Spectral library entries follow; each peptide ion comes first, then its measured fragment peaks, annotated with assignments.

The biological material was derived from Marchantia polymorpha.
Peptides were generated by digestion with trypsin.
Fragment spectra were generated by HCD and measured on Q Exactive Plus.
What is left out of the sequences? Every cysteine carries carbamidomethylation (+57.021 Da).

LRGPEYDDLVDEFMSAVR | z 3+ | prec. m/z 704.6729
* 102.055 8 (immonium E)
* 104.053 6 (immonium M)
* 106.048 6
* 120.081 36 (immonium F)
* 129.102 12
* 130.064 5
* 136.075 26 (immonium Y)
* 147.113 7
* 172.071 5
* 175.118 26 (y1)
* 185.165 8 (internal LV-CO)
* 187.107 13 (internal VD-CO)
* 199.180 7
* 201.122 9 (internal DL-CO)
* 204.134 5
* 213.161 6 (internal LV)
* 215.102 6 (internal VD)
* 228.133 5
* 229.118 7 (internal DL)
* 244.128 5
* 245.076 8 (internal DE)
* 268.164 9
* 270.193 5 (b2)
* 272.123 8
* 274.187 6 (y2)
* 343.161 6
* 344.142 6 (internal DDL)
* 345.222 7 (y3)
* 392.141 5 (internal DEF)
* 432.254 32 (y4)
* 473.715 28 (b8²⁺)
* 516.261 9
* 530.254 10 (b9²⁺)
* 553.308 13 (b5)
* 563.295 45 (y5)
* 579.794 5 (b10²⁺)
* 637.300 5 (b11²⁺)
* 710.360 46 (y6)
* 782.432 13
* 795.371 8
* 819.402 9
* 821.398 5 (y7-H2O)
* 831.393 11 (b7)
* 839.398 29 (y7)
* 840.413 5
* 923.433 15
* 932.475 7
* 936.414 7 (y8-H2O)
* 946.422 72 (b8)
* 954.431 100 (y8)
* 994.471 18
* 1002.523 5
* 1053.498 27 (y9)
* 1059.506 47 (b9)
* 1063.506 5
* 1065.520 9
* 1123.510 10
* 1130.561 5
* 1135.563 8
* 1136.564 9
* 1158.559 10 (b10)
* 1273.592 7 (b11)
* 1290.712 5
* 1402.622 7 (b12)
Posterior probability: 0.99

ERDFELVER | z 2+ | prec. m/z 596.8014
* 101.071 15
* 102.055 10 (a1)
* 110.071 15
* 112.087 9 (immonium R-NH3)
* 115.087 4
* 120.081 8 (immonium F)
* 121.065 5
* 127.087 5
* 129.055 7
* 129.102 17
* 130.086 6
* 136.075 37
* 147.112 13
* 158.092 9 (y1-NH3)
* 165.076 8
* 169.097 5
* 175.119 77 (y1)
* 183.112 5
* 187.107 65
* 200.139 5
* 215.102 14
* 226.118 6
* 251.113 6
* 266.160 5
* 269.124 22 (b2-NH3)
* 278.153 5
* 284.171 11
* 286.150 11 (b2)
* 287.133 12 (y2-NH3)
* 304.161 23 (y2)
* 343.159 8
* 355.234 7
* 366.140 8
* 401.176 14 (b3)
* 403.230 12 (y3)
* 429.759 12
* 478.277 5
* 485.213 4
* 494.307 23
* 516.313 26 (y4)
* 523.770 8 (y8-NH3²⁺)
* 532.279 76 (y8²⁺)
* 579.281 6
* 587.795 100 (prec-H2O²⁺)
* 645.353 10 (y5)
* 673.282 14
* 673.836 4
* 677.287 18 (b5)
* 719.829 8
* 746.390 5
* 751.834 10
* 778.881 4
* 790.372 17 (b6)
* 792.425 20 (y6)
* 857.505 5
* 858.515 10
* 861.443 6 (a7)
* 872.407 5 (b7-NH3)
* 889.441 24 (b7)
* 907.450 28 (y7)
* 955.542 4
* 990.501 10
* 1018.480 29 (b8)
* 1036.488 6
Posterior probability: 0.99

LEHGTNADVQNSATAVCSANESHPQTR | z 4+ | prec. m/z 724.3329
* 101.071 22 (immonium Q)
* 110.071 8 (immonium H)
* 133.043 8 (immonium C(cam))
* 173.091 13 (internal AT)
* 175.119 10 (y1)
* 187.107 8
* 202.081 13 (internal NS)
* 226.082 8
* 228.133 9 (internal VQ)
* 243.108 10 (internal QN)
* 312.128 7
* 356.156 6
* 380.191 9 (b3)
* 419.687 38 (b8²⁺)
* 469.222 12 (b9²⁺)
* 477.736 6
* 501.276 100 (y4)
* 520.243 6 (y9²⁺)
* 533.250 9 (b10²⁺)
* 563.763 22 (y10²⁺)
* 590.267 11 (b11²⁺)
* 596.240 10
* 616.273 6
* 624.784 13 (b12-H2O²⁺)
* 633.787 16 (b12²⁺)
* 635.273 10 (b6-NH3)
* 638.342 16
* 641.287 5
* 643.778 63 (y11²⁺)
* 647.291 6
* 647.626 8
* 652.302 8 (b6)
* 692.354 69
* 693.312 49 (y12²⁺)
* 711.311 7 (b14-NH3²⁺)
* 720.325 7
* 728.832 40 (y13²⁺)
* 770.839 6 (y14-NH3²⁺)
* 779.354 73 (y14²⁺)
* 806.361 9 (y15-NH3²⁺)
* 814.871 37 (y15²⁺)
* 821.343 6 (b8-NH3)
* 838.366 91 (b8)
* 849.378 7 (y16-H2O²⁺)
* 849.891 10
* 854.417 11
* 858.384 24 (y16²⁺)
* 906.404 8 (y17-H2O²⁺)
* 906.897 16 (y17-NH3²⁺)
* 909.430 7
* 915.410 38 (y17²⁺)
* 920.400 5 (b9-NH3)
* 937.435 45 (b9)
* 961.910 8
* 968.448 17 (y8)
* 970.426 7 (y18-H2O²⁺)
* 970.926 11 (y18-NH3²⁺)
* 979.437 10 (y18²⁺)
* 1039.486 14 (y9)
* 1065.490 26 (b10)
* 1126.521 26 (y10)
* 1128.481 6
* 1286.548 27 (y11)
* 1385.610 8 (y12)
Posterior probability: 0.99

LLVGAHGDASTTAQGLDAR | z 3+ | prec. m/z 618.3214
* 101.071 15 (immonium Q)
* 110.071 10 (immonium H)
* 115.087 12
* 129.102 23
* 145.097 7 (internal TA-CO)
* 157.133 55
* 167.081 6
* 173.091 7 (internal TA)
* 175.119 22 (y1)
* 185.092 8
* 185.128 33
* 199.180 62 (a2)
* 200.102 8 (internal AQ)
* 226.118 8
* 227.175 39 (b2)
* 246.155 98 (y2)
* 314.170 15
* 321.170 14 (y6-H2O²⁺)
* 330.178 7 (y6²⁺)
* 361.181 18 (y3)
* 473.755 14
* 474.264 15 (y4)
* 493.754 8
* 509.207 6
* 513.951 6
* 531.287 100 (y5)
* 544.278 17
* 550.966 10
* 553.282 15 (b12-H2O²⁺)
* 556.967 8
* 565.795 6
* 571.319 53
* 594.661 7
* 621.321 7
* 641.335 9 (y6-H2O)
* 642.320 33 (y6-NH3)
* 659.346 67 (y6)
* 695.329 7
* 700.329 10 (y14²⁺)
* 713.884 25
* 730.382 49 (y7)
* 763.407 6 (b8)
* 770.427 21
* 795.880 7 (b17-NH3²⁺)
* 805.381 6 (y17-NH3²⁺)
* 813.449 9
* 813.891 26 (y17²⁺)
* 825.950 12
* 826.433 9
* 831.432 27 (y8)
* 834.451 14 (b9)
* 834.947 33
* 856.434 8
* 861.383 10
* 884.487 6
* 903.467 11 (b10-H2O)
* 921.478 12 (b10)
* 946.511 31
* 947.500 8
* 986.502 10
* 1004.513 22 (b11-H2O)
* 1022.523 10 (b11)
* 1105.561 13 (b12-H2O)
* 1262.574 6
Posterior probability: 0.99

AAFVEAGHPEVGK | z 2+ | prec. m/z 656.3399
* 101.072 12
* 110.071 20 (immonium H)
* 114.478 10
* 115.086 13 (a2)
* 120.081 88 (immonium F)
* 129.102 69 (y1-H2O)
* 130.087 15 (y1-NH3)
* 133.955 11
* 136.075 64
* 141.216 13
* 143.081 15 (b2)
* 147.113 21 (y1)
* 175.119 41
* 181.097 13
* 191.118 20
* 204.134 25 (y2)
* 211.001 11
* 219.113 58
* 219.149 23
* 239.113 18
* 245.127 15
* 247.143 13
* 257.160 20
* 258.144 62
* 264.133 11
* 272.172 16
* 275.171 60
* 290.149 63 (b3)
* 292.129 82
* 303.202 10 (y3)
* 337.154 13
* 348.291 9
* 382.176 54
* 385.179 15
* 389.219 16 (b4)
* 399.202 31
* 403.195 14
* 438.235 100
* 474.492 11
* 510.234 12
* 511.766 35 (y10²⁺)
* 529.300 51 (y5)
* 582.219 11
* 585.305 38 (y11²⁺)
* 617.783 13
* 638.319 10
* 639.318 16
* 723.375 20 (y7)
* 794.416 32 (y8)
* 905.453 19 (y9-H2O)
* 923.458 66 (y9)
* 1000.432 16
* 1022.520 43 (y10)
* 1064.516 18
* 1067.959 15
* 1306.045 12
Posterior probability: 0.99